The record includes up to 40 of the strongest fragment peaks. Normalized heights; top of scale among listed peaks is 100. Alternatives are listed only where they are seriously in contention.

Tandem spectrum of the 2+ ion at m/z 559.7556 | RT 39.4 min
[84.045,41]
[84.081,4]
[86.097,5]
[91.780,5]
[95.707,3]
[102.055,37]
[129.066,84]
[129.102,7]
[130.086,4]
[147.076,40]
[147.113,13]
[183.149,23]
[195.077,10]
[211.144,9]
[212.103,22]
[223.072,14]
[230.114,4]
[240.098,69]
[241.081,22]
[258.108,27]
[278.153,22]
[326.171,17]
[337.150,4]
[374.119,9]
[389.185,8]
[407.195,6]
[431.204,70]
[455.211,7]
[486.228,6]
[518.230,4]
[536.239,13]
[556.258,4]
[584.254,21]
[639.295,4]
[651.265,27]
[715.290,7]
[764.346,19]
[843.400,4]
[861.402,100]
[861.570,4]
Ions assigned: 147.113 y1 +K; 278.153 y2 +M; 407.195 y3 +E; 536.239 y4 +E; 651.265 y5 +D; 764.346 y6 +L; 861.402 y7 +P; 431.204 y7++; 258.108 b2 +EQ; 129.102 y1-H2O; 130.086 y1-NH3; 389.185 y3-H2O; 518.230 y4-H2O; 486.228 y8-H2O++; 240.098 b2-H2O; 241.081 b2-NH3; 337.150 b3-H2O; 102.055 a1; 230.114 a2; 183.149 internal PL-CO; 211.144 internal PL; 326.171 internal PLD; 374.119 internal DEE; 455.211 internal PLDE; 584.254 internal PLDEE; 715.290 internal PLDEEM; 84.045 immonium E-H2O; 84.081 immonium K-NH3; 86.097 immonium L/I
Assignment: EQPLDEEMK
Confidence in the match: 0.99
PTMs: none; Mass error: +0.5 ppm; Explained intensity: 76%; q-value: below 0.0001; Protein match: Sodium/potassium-transporting ATPase subunit alpha-3 (Atp1a3, Q6PIC6); Position in protein: 517-525; Taxon: Mus musculus; Neutral mass: 1117.497 Da; Stretches of unproven order: E1-Q2

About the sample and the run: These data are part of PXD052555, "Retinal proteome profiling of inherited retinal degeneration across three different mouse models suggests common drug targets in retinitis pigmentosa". Sample from Mus musculus. Recorded for this sample: material: retina; genotype: Pde6b rd10 homozygous; health: retinitis pigmentosa model; time: postnatal day 38; setting: dark rearing to postnatal day 28, then cyclic light rearing for 9 days; sex: male. The proteins underwent trypsin digestion. Instrument and fragmentation method: Q Exactive, HCD.